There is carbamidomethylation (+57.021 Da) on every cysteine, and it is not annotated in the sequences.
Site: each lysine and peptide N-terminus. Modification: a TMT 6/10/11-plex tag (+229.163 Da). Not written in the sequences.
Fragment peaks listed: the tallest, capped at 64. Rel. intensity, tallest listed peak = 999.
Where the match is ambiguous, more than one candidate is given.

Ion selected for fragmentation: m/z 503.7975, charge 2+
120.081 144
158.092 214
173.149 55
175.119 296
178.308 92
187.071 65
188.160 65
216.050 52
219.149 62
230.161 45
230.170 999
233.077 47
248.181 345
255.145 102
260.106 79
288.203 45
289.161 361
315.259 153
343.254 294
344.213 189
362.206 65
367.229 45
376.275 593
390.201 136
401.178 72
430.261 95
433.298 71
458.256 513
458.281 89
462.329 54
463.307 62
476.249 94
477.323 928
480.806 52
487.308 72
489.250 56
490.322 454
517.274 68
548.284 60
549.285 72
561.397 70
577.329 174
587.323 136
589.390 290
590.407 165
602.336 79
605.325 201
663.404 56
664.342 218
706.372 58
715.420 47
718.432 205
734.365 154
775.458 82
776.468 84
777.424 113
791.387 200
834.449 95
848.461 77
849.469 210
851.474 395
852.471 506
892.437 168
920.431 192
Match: LFVEGGR
Reliability: secure
PTMs: only the fixed ones | Intensity explained: 35% | Bonds covered: 6 of 6 | Neutral mass: 1005.580 Da | Cleavage: one end was not made by the enzyme | Order taken from the database: none
Assigned peaks: 230.170 cleaved tag, 490.322 b2, 289.161 y3, 175.119 y1, 343.254 b1, 589.390 b3, 664.342 y6, 158.092 y1-NH3, 718.432 b4, 315.259 a1, 120.081 imm(F), 775.458 b5, 401.178 y4-NH3, 561.397 a3, 517.274 y5, 462.329 a2

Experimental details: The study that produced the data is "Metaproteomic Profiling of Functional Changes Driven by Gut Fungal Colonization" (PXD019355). This sample is of Mus musculus origin. Experimental condition: material: jejunal tissue. The proteins underwent trypsin digestion. MS instrument: Orbitrap Fusion Lumos | fragmentation: HCD.